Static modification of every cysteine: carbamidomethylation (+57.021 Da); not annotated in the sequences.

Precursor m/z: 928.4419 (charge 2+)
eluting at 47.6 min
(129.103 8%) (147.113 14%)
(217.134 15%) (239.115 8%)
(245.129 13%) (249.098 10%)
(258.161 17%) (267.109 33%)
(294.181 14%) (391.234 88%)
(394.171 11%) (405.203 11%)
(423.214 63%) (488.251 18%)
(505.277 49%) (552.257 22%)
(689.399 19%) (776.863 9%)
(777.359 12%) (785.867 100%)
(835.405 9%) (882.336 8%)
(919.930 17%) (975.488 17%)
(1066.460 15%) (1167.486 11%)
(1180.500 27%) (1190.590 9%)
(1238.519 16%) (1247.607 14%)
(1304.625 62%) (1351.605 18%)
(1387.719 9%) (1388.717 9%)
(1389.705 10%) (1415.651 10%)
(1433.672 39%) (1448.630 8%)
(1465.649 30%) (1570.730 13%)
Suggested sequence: WVHEGGSQGNDAINPFK - 99%
Modified residues: none
Elemental formula: C82H118N24O26
Theoretical neutral mass: 1854.8649 Da
Error: +2.3 ppm
Cleavages seen: 13 of 16
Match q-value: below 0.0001
Assigned peaks: 129.103 is y1-H2O, 147.113 is y1, 217.134 is internal PF-CO, 239.115 is internal HE-CO, 245.129 is internal PF, 249.098 is internal HE-H2O, 258.161 is a2, 267.109 is internal HE, 294.181 is y2, 391.234 is y3, 405.203 is b3-H2O, 423.214 is b3, 488.251 is y9++, 505.277 is y4, 552.257 is b4, 689.399 is y6, 776.863 is y15-H2O++, 777.359 is y15-NH3++, 785.867 is y15++, 835.405 is y16++, 919.930 is parent-NH3++, 975.488 is y9, 1167.486 is b11, 1190.590 is y11, 1238.519 is b12, 1247.607 is y12, 1304.625 is y13, 1351.605 is b13, 1415.651 is y14-H2O, 1433.672 is y14, 1448.630 is b14-NH3, 1465.649 is b14, 1570.730 is y15

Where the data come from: Material from Drosophila melanogaster was analysed. Recorded for this sample: material: flight muscle. Protein cleavage by trypsin. Instrument: Q Exactive HF, HCD.